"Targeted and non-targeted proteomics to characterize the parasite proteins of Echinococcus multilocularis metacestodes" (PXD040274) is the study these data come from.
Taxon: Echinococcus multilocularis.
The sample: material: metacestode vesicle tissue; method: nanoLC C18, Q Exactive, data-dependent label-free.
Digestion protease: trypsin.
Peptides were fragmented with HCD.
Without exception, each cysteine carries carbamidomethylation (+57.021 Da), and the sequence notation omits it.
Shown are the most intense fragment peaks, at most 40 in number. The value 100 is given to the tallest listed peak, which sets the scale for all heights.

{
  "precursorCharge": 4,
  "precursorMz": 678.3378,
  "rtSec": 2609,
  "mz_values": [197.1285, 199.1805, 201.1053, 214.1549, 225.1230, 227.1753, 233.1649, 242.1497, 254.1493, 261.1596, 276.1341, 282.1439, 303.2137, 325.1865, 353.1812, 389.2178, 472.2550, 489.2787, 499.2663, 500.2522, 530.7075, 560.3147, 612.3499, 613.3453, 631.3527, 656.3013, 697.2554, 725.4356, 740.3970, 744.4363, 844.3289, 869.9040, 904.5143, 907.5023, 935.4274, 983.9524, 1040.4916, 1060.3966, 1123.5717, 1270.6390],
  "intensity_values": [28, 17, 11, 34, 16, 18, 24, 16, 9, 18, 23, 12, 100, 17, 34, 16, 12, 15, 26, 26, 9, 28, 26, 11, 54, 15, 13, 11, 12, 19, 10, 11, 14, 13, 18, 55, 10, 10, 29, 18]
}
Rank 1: QLGAFILPMEDSHFSEYLAAADKR at M+1
Confidence in the match: probable, 90%
Mods: none; Backbone bonds with an ion: 13 of 23; Protein: Xaa pro aminopeptidase (EmuJ_000864100, A0A068YFP8); Position in protein: 21-44; Species: Echinococcus multilocularis
Peak labels:
- y2+, 303.2137
- y4+, 489.2787
- y5+, 560.3147
- y6+, 631.3527
- y7+, 744.4363
- y8+, 907.5023
- y10+, 1123.5717
- y11+, 1270.6390
- y15++, 869.9040
- y16++, 935.4274
- y17++, 983.9524
- y17+++, 656.3013
- y18++, 1040.4916
- b2+, 242.1497
- y4-NH3+, 472.2550
- b2-NH3+, 225.1230
- b3-NH3+, 282.1439
- b4-NH3+, 353.1812
- b5-H2O+, 499.2663
- b5-NH3+, 500.2522
- b6-H2O+, 612.3499
- b7-H2O+, 725.4356
- a2+, 214.1549
- int(IL-CO), 199.1805
- int(IL), 227.1753
- int(FI-CO), 233.1649
- int(FI), 261.1596
- int(GAF), 276.1341
- int(LGAF), 389.2178
- int(PMEDSH), 697.2554